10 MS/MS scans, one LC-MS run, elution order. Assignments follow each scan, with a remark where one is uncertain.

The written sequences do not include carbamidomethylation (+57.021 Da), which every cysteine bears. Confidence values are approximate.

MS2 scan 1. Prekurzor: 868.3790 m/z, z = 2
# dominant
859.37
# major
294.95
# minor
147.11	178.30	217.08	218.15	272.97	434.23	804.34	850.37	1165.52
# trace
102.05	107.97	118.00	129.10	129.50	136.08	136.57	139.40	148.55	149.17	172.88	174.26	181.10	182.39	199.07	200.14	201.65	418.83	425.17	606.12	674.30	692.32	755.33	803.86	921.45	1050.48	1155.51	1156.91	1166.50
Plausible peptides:
  EPSEQDETKEESEAK	99%
Share of listed intensity explained: 55%
From protein: Histone-lysine N-methyltransferase EHMT1 isoform X1 (ehmt1.L, A0A8J0TFV3)
Species: Xenopus laevis
Peaks accounted for:
147.11,y1
218.15,y2
434.23,y4
692.32,y6
921.45,y8
1050.48,y9
1165.52,y10
755.33,y13^2
803.86,y14^2
129.10,y1-H2O
200.14,y2-H2O
674.30,y6-H2O
425.17,b4-H2O
102.05,a1
859.37,prec-H2O^2
199.07,int. SE-H2O
217.08,int. SE

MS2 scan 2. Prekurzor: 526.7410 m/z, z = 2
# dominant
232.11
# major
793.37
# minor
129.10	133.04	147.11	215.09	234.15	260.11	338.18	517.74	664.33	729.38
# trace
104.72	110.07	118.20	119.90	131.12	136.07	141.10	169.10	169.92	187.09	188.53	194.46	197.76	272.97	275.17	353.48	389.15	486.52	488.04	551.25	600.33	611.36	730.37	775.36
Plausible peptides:
  CVELM[+15.9949]EQK	85%
Share of listed intensity explained: 67%
From protein: Nucleoporin NUP188 (nup188.S, A0A1L8F1N1)
Species: Xenopus laevis
Peaks accounted for:
147.11,y1
275.17,y2
551.25,y4
664.33,y5
793.37,y6
260.11,b2
389.15,b3
129.10,y1-H2O
600.33,y5-CH4SO
729.38,y6-CH4SO
775.36,y6-H2O
133.04,a1
232.11,a2
517.74,prec-H2O^2

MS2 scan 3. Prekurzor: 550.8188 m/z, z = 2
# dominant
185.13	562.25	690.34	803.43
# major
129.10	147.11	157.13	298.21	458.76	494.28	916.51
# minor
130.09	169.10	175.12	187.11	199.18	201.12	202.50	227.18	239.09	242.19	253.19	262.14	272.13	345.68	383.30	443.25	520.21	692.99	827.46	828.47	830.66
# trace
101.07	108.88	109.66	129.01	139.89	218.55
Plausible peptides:
  LAILKGENDK	98%
Share of listed intensity explained: 74%
Peaks accounted for:
147.11,y1
262.14,y2
562.25,y5
690.34,y6
345.68,y6^2
803.43,y7
916.51,y8
458.76,y8^2
494.28,y9^2
185.13,b2
298.21,b3
129.10,y1-H2O
130.09,y1-NH3
157.13,a2
199.18,int. IL-CO
227.18,int. IL
242.19,int. LK

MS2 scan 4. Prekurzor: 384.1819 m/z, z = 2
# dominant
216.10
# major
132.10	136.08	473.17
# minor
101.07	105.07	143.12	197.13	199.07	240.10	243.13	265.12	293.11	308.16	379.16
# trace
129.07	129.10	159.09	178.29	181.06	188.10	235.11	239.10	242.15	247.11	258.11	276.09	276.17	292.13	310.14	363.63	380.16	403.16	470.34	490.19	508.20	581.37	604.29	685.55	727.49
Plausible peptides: no reliable match

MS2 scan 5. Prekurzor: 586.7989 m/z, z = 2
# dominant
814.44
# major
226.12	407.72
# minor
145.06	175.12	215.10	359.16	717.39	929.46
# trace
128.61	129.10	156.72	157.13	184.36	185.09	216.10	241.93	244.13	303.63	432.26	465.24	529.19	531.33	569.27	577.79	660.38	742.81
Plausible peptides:
  GSVDPGEVASVR	99%
Share of listed intensity explained: 81%
Peaks accounted for:
175.12,y1
432.26,y4
531.33,y5
660.38,y6
717.39,y7
814.44,y8
407.72,y8^2
929.46,y9
465.24,y9^2
145.06,b2
244.13,b3
359.16,b4
226.12,b3-H2O
577.79,prec-H2O^2
215.10,int. VD

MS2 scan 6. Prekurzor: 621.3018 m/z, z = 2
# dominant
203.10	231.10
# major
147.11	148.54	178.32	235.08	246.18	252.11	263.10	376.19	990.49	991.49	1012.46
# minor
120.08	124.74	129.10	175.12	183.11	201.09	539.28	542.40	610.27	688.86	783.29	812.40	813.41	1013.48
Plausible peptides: no reliable match

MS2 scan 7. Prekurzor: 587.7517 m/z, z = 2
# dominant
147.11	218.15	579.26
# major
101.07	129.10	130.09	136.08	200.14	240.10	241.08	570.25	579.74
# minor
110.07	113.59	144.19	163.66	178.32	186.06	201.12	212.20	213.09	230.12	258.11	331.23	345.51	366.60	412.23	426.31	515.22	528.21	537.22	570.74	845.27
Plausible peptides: no reliable match

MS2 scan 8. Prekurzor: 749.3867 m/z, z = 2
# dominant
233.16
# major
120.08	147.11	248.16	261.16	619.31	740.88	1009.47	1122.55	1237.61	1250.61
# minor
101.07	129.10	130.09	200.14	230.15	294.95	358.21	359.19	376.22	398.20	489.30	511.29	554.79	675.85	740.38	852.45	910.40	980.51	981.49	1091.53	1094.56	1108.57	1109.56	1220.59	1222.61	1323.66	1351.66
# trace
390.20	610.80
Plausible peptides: unassigned

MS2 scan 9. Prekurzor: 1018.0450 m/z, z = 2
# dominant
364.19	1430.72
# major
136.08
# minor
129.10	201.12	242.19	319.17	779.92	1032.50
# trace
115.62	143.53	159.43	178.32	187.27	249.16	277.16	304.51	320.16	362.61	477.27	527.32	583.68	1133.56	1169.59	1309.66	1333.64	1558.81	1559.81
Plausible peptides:
  SLYIKPSLTPSAVSNTNSR	90%
Share of listed intensity explained: 73%
Peaks accounted for:
1032.50,y10
1133.56,y11
1430.72,y14
1558.81,y15
201.12,b2
364.19,b3
477.27,b4
779.92,b15^2
242.19,int. IK
136.08,Imm-Y
1559.81,y15 iso1

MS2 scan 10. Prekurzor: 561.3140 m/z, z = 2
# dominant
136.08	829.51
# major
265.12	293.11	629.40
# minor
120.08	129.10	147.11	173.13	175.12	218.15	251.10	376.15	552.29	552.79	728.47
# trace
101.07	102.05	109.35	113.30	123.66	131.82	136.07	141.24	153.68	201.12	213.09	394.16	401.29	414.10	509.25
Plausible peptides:
  YETVLDILR	99%
Share of listed intensity explained: 72%
Peaks accounted for:
175.12,y1
401.29,y3
629.40,y5
728.47,y6
829.51,y7
293.11,b2
394.16,b3
376.15,b3-H2O
265.12,a2
173.13,int. TV-CO
201.12,int. TV
102.05,Imm-E
136.08,Imm-Y

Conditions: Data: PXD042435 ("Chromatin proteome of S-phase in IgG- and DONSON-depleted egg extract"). Sample origin: Xenopus laevis. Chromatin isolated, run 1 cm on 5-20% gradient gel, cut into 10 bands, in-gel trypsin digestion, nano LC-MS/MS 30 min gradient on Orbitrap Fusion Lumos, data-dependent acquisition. The sample: material: egg extract replicating chromatin; fraction: band 04. Proteins were digested with trypsin. Acquired on Orbitrap Fusion Lumos.